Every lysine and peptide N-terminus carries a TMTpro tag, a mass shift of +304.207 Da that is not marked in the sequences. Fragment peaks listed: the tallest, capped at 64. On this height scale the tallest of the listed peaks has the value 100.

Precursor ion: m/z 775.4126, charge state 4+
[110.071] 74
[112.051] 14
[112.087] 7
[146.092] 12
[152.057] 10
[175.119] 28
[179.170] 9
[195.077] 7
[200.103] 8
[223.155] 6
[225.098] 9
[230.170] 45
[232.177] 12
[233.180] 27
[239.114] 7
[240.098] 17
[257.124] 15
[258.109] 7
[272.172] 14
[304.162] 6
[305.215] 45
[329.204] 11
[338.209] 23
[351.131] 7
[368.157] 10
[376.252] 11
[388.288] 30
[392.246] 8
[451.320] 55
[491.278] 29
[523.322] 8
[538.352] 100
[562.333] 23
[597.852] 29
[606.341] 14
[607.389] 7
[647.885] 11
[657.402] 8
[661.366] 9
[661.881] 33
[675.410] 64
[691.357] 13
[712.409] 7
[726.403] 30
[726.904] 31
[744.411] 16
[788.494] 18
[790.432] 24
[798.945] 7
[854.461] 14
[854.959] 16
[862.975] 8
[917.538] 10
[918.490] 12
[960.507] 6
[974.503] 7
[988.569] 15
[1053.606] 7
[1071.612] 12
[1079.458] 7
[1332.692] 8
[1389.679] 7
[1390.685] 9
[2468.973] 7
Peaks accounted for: 451.320 = y1 +K, 538.352 = y2 +S, 675.410 = y3 +H, 338.209 = y3²⁺, 788.494 = y4 +L, 917.538 = y5 +E, 988.569 = y6 +A, 376.252 = b1 +A, 491.278 = b2 +D, 691.357 = b4 +AE, 562.333 = b5²⁺ +K, 597.852 = b6²⁺ +A, 661.881 = b7²⁺ +Q, 726.403 = b8²⁺ +E, 790.432 = b9²⁺ +Q, 854.461 = b10²⁺ +Q, 918.490 = b11²⁺ +Q, 657.402 = y3-H2O, 329.204 = y3-H2O²⁺, 1071.612 = y7-CH4SO, 200.103 = internal AQ, 225.098 = internal HS, 240.098 = internal QE-H2O, 257.124 = internal QQ, 258.109 = internal QE, 110.071 = H immonium, 305.215 = tag ion, 726.904 = b8²⁺+i, 854.959 = b10²⁺+i
Proposed peptides:
  ADAEKAQEQQQQM[+15.9949]AELHSK, secure
PTMs: oxidation on M13
Elemental formula: C112[13C]21H219N31[15N]6O44S
Monoisotopic mass: 3097.6284 Da
Matched intensity: 65%
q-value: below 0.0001
Organism: Homo sapiens
Order not fixed by the main ion series: A3-E4, Q12-M13

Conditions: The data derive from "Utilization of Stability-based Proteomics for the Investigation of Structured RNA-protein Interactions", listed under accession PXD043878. Organism(s): Homo sapiens. Conditions of this sample: strain: LNCaP; material: nuclear lysate. The protease used was trypsin. The spectra come from Orbitrap Exploris 480, and fragmentation was by HCD.